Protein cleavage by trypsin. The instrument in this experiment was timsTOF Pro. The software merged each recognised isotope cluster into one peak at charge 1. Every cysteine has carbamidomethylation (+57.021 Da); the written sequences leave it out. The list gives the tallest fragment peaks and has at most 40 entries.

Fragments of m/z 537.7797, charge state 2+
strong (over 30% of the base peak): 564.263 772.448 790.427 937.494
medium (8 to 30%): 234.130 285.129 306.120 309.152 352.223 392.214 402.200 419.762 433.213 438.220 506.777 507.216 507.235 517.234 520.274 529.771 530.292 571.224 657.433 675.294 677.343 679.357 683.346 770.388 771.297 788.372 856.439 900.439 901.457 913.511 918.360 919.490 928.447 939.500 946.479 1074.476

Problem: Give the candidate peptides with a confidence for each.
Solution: HFLLGN[+0.9840]SSAK, 99%

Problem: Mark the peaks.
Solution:
mz,ion
285.13,b(2)
392.21,y(4)
507.24,y(5)
564.26,y(6)
677.34,y(7)
683.35,b(6)
770.39,b(7)
790.43,y(8)
919.49,y(9)-H2O
928.45,b(9)
937.49,y(9)